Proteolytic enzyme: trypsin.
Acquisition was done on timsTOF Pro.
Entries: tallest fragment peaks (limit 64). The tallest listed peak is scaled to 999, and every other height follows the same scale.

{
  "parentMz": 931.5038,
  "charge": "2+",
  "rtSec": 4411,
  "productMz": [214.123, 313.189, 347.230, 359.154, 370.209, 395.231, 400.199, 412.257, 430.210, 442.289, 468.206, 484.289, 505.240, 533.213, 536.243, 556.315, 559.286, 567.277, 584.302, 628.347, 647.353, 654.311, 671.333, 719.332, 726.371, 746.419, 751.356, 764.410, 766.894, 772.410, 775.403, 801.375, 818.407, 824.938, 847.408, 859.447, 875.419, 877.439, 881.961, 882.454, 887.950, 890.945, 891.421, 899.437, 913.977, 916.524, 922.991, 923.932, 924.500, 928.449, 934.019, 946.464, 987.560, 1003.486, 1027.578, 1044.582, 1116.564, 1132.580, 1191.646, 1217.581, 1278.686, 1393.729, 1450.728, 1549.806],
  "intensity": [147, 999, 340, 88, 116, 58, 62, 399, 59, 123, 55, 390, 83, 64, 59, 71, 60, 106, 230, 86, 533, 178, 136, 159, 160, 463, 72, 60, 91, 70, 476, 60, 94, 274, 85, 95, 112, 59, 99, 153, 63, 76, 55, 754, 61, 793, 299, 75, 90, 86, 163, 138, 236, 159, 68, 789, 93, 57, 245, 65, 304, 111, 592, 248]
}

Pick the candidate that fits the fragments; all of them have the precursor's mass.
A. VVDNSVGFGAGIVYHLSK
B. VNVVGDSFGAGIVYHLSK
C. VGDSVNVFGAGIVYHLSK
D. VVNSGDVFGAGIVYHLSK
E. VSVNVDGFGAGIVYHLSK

The answer is B, VNVVGDSFGAGIVYHLSK.

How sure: 99%
Fragment assignments:
m/z 313.189: b(3)
m/z 916.524: y(8)
m/z 1044.582: y(10)
m/z 1450.728: y(14)
m/z 647.353: y(5)
m/z 775.403: y(15)(2+)
m/z 746.419: y(6)
m/z 412.257: b(4)
m/z 484.289: y(4)
m/z 347.230: y(3)
m/z 1278.686: y(12)
m/z 922.991: precursor-NH3(2+)
m/z 824.938: y(16)(2+)
m/z 1549.806: y(15)
m/z 1191.646: y(11)
m/z 987.560: y(9)
m/z 584.302: b(6)
m/z 654.311: b(7)-NH3
m/z 1003.486: b(11)
m/z 214.123: b(2)
m/z 946.464: b(10)
m/z 671.333: b(7)
m/z 370.209: int. NVVG
m/z 875.419: b(9)
m/z 1393.729: y(13)
m/z 567.277: b(6)-NH3
m/z 881.961: y(17)(2+)
m/z 818.407: b(8)
m/z 1116.564: b(12)
m/z 766.894: y(15)-NH3(2+)
m/z 359.154: int. VGDS
m/z 928.449: b(10)-H2O
m/z 400.199: int. VYH
m/z 801.375: b(8)-NH3
m/z 395.231: b(4)-NH3